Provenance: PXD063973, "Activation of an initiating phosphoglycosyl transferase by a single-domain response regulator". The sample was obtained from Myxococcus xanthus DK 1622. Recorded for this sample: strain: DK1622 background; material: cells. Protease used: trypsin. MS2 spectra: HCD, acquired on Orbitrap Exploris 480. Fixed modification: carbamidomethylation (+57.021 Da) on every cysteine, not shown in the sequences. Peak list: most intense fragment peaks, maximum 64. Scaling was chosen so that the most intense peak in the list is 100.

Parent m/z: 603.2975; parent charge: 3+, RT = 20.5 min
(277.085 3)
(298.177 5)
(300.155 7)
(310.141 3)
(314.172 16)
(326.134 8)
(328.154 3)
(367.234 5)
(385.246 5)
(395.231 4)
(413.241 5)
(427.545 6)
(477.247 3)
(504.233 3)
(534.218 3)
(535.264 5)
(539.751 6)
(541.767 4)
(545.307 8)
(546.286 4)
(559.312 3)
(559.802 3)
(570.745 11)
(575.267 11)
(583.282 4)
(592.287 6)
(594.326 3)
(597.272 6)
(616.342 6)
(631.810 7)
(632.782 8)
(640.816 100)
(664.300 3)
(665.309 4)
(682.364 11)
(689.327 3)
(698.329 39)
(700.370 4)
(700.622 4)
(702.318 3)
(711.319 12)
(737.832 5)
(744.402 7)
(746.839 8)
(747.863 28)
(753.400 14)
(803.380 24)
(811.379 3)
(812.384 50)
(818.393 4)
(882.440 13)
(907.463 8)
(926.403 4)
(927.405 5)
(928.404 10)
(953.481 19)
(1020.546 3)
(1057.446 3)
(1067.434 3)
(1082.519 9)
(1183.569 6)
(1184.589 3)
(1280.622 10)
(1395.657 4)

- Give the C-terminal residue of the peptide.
  That is leucine or isoleucine (L/I).

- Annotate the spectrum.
  640.816 (y12++) | 812.384 (y15++) | 698.329 (y13++) | 747.863 (y14++) | 803.380 (b15++) | 953.481 (y9) | 314.172 (b3) | 753.400 (y7) | 882.440 (y8) | 682.364 (y6) | 1280.622 (y12) | 1082.519 (y10) | 545.307 (y5) | 631.810 (y12-H2O++) | 592.287 (y11++) | 1183.569 (y11) | 385.246 (a4) | 413.241 (b4) | 583.282 (y11-H2O++) | 541.767 (y10++) | 1395.657 (y13) | 395.231 (b4-H2O) | 689.327 (y13-H2O++) | 477.247 (y9++)

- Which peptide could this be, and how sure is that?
  AIEVDPTEAEAHRDAAL
ID confidence: near certain, 99%

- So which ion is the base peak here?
  Assignment for m/z 640.816: y12++, i.e. the last 12 residues (PTEAEAHRDAAL), charge 2+.